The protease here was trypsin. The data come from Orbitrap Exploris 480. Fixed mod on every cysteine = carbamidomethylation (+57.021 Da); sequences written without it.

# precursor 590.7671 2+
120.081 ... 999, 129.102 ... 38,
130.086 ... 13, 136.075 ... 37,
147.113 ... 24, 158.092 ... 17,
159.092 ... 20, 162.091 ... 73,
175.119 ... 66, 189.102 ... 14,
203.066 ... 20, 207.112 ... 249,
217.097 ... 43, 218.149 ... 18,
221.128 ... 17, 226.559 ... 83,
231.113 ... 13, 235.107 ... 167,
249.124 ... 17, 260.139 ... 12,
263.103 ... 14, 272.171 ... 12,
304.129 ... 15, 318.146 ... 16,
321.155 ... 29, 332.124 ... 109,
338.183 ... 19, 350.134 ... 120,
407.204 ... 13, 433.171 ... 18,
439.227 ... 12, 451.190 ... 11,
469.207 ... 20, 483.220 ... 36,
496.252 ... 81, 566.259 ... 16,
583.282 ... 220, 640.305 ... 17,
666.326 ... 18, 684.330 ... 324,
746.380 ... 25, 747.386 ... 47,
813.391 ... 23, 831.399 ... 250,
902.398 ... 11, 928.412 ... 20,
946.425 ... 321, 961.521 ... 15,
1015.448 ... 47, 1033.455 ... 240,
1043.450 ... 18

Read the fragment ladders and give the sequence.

The precursor is at m/z 590.7671, its charge is 2+, and its neutral mass is 1179.520 Da.

The y ions, taken from the C-terminus, build up from water plus a proton (19.018):
y1 175.119: +156.101 = R
y2 338.183: +163.064 = Y
y3 439.227: +101.044 = T
y4 496.252: +57.025 = G
y5 583.282: +87.030 = S
y6 684.330: +101.048 = T
y7 831.399: +147.069 = F
y8 946.425: +115.026 = D
y9 1033.455: +87.030 = S
What remains between the final y ion and the whole peptide (MH+)? 147.07 = F

For the b series, read from the N-terminus and start from a proton (1.007):
b2 235.107: +234.100 = possibly A + Y, or F + S, or H + P
b3 350.134: +115.027 = D

The peptide comes out as FSDFTSGTYR, calculated mass 1179.520 Da.

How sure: very high
Peak annotations: 120.08 is immonium F, 684.33 is y6, 946.43 is y8, 831.40 is y7, 207.11 is a2, 1033.46 is y9, 583.28 is y5, 235.11 is b2, 350.13 is b3, 332.12 is b3-H2O, 496.25 is y4, 175.12 is y1, 1015.45 is y9-H2O, 217.10 is b2-H2O, 136.08 is immonium Y, 321.16 is y2-NH3, 813.39 is y7-H2O, 928.41 is y8-H2O, 203.07 is int SD, 338.18 is y2, 666.33 is y6-H2O, 249.12 is int FT, 158.09 is y1-NH3, 221.13 is int FT-CO, 566.26 is y5-NH3, 263.10 is int DF, 231.11 is int FT-H2O, 439.23 is y3